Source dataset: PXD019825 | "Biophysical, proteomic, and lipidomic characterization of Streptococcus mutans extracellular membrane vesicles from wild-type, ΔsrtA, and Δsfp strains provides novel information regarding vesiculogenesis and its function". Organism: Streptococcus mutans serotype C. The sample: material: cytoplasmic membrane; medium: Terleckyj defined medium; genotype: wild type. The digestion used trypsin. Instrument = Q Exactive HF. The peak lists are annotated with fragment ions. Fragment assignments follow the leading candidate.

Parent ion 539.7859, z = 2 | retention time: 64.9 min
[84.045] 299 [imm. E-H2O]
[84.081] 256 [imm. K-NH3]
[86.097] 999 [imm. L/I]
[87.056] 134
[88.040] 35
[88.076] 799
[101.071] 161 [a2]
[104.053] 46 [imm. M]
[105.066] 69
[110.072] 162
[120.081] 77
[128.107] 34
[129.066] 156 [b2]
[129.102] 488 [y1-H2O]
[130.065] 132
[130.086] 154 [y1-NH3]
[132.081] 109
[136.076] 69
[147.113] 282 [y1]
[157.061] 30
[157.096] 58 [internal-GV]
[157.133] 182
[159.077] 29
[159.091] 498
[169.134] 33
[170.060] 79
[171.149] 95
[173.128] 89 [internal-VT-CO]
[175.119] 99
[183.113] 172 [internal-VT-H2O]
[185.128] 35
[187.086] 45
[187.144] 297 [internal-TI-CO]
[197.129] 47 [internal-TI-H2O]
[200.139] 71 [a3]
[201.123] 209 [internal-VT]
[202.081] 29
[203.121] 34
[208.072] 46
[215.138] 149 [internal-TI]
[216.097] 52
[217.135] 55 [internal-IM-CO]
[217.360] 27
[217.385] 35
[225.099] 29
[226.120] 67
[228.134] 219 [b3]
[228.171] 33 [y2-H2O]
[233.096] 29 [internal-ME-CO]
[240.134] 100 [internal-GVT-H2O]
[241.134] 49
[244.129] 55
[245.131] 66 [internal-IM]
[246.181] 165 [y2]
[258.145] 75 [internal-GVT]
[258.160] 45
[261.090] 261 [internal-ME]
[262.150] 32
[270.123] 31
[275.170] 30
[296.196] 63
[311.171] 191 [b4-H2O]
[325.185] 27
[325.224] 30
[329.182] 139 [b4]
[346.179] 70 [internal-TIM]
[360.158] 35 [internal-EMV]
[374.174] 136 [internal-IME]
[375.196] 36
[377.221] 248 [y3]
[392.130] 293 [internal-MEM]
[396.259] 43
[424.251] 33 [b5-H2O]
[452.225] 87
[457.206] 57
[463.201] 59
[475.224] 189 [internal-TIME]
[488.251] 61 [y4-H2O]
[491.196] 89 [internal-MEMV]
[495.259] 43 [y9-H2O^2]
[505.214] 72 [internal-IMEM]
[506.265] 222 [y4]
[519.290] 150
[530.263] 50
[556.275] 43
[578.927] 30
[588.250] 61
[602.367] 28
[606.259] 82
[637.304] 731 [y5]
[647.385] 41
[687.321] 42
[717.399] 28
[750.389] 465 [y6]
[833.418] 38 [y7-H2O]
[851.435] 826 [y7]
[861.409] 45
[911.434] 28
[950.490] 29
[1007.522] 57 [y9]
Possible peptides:
#1 AGVTIMEMVK, 0.99
Mods: none
Molecular formula: C46H83N11O14S2
Error: +0.9 ppm
Bond coverage: 9 of 9
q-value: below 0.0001
Protein: Methionyl-tRNA formyltransferase (fmt, Q8DVK4)
Protein positions: 132-141
Order not shown by the fragments: none